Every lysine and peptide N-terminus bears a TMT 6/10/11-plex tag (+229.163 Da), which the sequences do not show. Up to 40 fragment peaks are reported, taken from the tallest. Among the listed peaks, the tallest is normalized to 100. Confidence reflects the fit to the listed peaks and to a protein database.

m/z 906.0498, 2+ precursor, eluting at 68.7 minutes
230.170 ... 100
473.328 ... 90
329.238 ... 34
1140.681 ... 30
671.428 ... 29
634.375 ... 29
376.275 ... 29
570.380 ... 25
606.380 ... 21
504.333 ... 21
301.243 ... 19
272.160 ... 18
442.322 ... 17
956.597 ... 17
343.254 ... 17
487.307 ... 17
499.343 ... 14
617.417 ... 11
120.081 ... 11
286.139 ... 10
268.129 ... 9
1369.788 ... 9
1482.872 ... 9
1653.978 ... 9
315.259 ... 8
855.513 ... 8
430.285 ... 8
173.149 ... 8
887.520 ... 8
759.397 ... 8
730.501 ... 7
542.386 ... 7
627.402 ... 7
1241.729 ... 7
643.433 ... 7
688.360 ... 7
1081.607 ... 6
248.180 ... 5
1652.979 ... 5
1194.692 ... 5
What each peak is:
230.17: tag ion
329.24: b1
1140.68: y8
671.43: b5
376.28: y1
570.38: b4
504.33: y2
301.24: a1
442.32: b2
956.60: y6
487.31: y2-NH3
499.34: b3
617.42: y3
286.14: int(TPS)
268.13: int(TPS-H2O)
1369.79: y11
1482.87: y12
855.51: b7
730.50: y4
542.39: a4
1241.73: y9
643.43: a5
1081.61: b9
1194.69: b10
Proposed peptide: VLGATPSPELIQK
Match probability: 0.99
Lower-ranked matches: -
Chemical formula: C77[13C]8H145N17[15N]2O23; Calculated monoisotopic mass: 1810.0970 Da; Share of listed intensity explained: 63%; From protein: Aminopeptidase (NPEPPS, A0A5F5PJE0); Organism: Equus caballus; Precursor neutral mass: 1810.085 Da

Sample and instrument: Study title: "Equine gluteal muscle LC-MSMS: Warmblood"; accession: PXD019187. Sample organism: Equus caballus. Conditions of this sample: strain: Warmblood; material: gluteus medius muscle; mixed groups: myofibrillar myopathy and control horses in one TMT10 set; extract: RIPA buffer protein extract, tryptic peptides. Protein digestion was performed with trypsin. Measurements were performed with Q Exactive HF as the instrument.